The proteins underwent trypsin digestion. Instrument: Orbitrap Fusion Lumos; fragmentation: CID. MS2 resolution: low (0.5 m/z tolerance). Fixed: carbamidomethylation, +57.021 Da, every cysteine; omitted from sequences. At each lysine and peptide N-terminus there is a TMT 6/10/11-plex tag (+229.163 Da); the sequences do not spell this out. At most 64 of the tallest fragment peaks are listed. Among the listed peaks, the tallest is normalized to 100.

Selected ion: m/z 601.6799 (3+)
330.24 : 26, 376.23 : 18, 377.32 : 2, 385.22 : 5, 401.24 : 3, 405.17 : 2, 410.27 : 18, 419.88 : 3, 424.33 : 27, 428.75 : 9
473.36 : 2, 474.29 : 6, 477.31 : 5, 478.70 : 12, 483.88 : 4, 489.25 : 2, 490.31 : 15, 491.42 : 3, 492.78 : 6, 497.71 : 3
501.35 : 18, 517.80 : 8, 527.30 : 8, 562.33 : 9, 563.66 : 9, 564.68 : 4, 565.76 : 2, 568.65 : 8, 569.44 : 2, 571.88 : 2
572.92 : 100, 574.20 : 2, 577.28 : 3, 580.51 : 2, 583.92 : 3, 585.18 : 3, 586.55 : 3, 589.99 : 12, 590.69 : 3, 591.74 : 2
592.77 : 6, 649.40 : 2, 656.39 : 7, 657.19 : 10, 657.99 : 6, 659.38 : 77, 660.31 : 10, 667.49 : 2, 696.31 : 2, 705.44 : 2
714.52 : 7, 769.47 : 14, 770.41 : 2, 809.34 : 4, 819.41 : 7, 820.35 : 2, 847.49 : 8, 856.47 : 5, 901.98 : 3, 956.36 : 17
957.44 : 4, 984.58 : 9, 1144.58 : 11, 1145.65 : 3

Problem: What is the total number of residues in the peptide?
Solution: 11 residues in total.

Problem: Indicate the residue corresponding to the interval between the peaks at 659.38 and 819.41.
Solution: That is a gap of 160.03, so it matches cysteine (C) with carbamidomethylation (residue mass 160.03).

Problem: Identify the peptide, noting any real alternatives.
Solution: AELLLSQCPWK
Probability correct: 99%
Could also be: none close

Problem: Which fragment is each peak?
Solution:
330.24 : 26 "y3++", 376.23 : 18 "y1", 377.32 : 2 "y1 M+1", 385.22 : 5 "b5++", 401.24 : 3 "unknown", 405.17 : 2 "unknown", 410.27 : 18 "y4++", 419.88 : 3 "unknown", 424.33 : 27 "unknown", 428.75 : 9 "b6++"
473.36 : 2 "unknown", 474.29 : 6 "y5++", 477.31 : 5 "unknown", 478.70 : 12 "unknown", 483.88 : 4 "unknown", 489.25 : 2 "unknown", 490.31 : 15 "unknown", 491.42 : 3 "unknown", 492.78 : 6 "b7++", 497.71 : 3 "unknown"
501.35 : 18 "unknown", 517.80 : 8 "y6++", 527.30 : 8 "unknown", 562.33 : 9 "y2", 563.66 : 9 "unknown", 564.68 : 4 "unknown", 565.76 : 2 "unknown", 568.65 : 8 "unknown", 569.44 : 2 "unknown", 571.88 : 2 "unknown"
572.92 : 100 "b8++", 574.20 : 2 "y7++", 577.28 : 3 "unknown", 580.51 : 2 "unknown", 583.92 : 3 "unknown", 585.18 : 3 "unknown", 586.55 : 3 "unknown", 589.99 : 12 "unknown", 590.69 : 3 "unknown", 591.74 : 2 "unknown"
592.77 : 6 "unknown", 649.40 : 2 "unknown", 656.39 : 7 "b4", 657.19 : 10 "unknown", 657.99 : 6 "unknown", 659.38 : 77 "y3", 660.31 : 10 "y3 M+1", 667.49 : 2 "unknown", 696.31 : 2 "unknown", 705.44 : 2 "b10-H2O++"
714.52 : 7 "b10++", 769.47 : 14 "b5", 770.41 : 2 "b5 M+1", 809.34 : 4 "unknown", 819.41 : 7 "y4", 820.35 : 2 "y4 M+1", 847.49 : 8 "unknown", 856.47 : 5 "b6", 901.98 : 3 "unknown", 956.36 : 17 "unknown"
957.44 : 4 "unknown", 984.58 : 9 "b7", 1144.58 : 11 "b8", 1145.65 : 3 "b8 M+1"

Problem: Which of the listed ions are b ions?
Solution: b4, b5, b6, b7, b8 and b10.

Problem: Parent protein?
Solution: Pre-mRNA-processing factor 40 homolog B (PRPF40B, Q6NWY9), residues 130 to 140.